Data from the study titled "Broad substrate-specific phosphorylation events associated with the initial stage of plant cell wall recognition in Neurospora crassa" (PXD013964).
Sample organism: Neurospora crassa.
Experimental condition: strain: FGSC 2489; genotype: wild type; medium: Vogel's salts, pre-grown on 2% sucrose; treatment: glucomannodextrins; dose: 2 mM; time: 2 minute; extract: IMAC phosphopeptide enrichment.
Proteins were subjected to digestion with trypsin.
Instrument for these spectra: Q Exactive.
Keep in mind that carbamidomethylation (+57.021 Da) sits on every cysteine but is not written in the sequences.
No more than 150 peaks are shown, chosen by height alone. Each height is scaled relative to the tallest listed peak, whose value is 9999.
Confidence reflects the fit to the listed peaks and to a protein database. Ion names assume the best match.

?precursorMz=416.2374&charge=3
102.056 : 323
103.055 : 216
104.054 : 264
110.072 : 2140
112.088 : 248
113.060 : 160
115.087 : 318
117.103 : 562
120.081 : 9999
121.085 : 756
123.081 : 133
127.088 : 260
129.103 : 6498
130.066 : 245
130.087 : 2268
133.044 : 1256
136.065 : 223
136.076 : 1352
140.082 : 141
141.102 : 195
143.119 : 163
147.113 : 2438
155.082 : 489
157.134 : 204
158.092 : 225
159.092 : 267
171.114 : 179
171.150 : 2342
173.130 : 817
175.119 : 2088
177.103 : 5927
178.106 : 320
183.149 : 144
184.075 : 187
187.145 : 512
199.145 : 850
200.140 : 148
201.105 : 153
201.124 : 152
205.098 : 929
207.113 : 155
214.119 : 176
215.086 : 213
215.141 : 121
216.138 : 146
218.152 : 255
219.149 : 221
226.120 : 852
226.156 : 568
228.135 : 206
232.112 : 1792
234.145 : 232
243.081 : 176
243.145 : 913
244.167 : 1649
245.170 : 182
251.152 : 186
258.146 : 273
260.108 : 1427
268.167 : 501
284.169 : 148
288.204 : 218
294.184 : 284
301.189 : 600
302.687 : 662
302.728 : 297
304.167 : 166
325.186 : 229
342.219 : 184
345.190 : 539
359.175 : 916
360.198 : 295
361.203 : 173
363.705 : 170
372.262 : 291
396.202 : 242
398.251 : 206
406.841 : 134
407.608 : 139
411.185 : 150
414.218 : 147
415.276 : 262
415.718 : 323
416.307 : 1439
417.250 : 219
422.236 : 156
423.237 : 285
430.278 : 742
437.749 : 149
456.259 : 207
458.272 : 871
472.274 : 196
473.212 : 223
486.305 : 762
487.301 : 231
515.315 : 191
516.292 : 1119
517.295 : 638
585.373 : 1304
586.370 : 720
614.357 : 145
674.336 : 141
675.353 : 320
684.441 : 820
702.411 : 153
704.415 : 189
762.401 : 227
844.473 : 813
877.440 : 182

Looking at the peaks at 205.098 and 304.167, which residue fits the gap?
Observed difference: 99.069. Matching residue: valine (V). Residue mass: 99.068.

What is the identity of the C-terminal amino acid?
Lysine, K.

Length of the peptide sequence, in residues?
The peptide is 11 residues long.

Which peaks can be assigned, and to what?
m/z 147.113: y1
m/z 244.167: y2
m/z 372.262: y3
m/z 486.305: y4
m/z 585.373: y5
m/z 684.441: y6
m/z 844.473: y7
m/z 472.274: y8(2+)
m/z 205.098: b2
m/z 304.167: b3
m/z 129.103: y1-18
m/z 130.087: y1-17
m/z 226.156: y2-18
m/z 177.103: a2
m/z 359.175: internal VVC
m/z 120.081: F immonium
m/z 133.044: C(cam) immonium
m/z 121.085: F immonium isotope
m/z 178.106: a2 isotope
m/z 245.170: y2 isotope

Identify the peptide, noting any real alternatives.
GFVVCVVNKPK, 99%

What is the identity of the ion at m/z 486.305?
That peak, m/z 486.305, is y4: the last 4 residues (NKPK), charge 1+.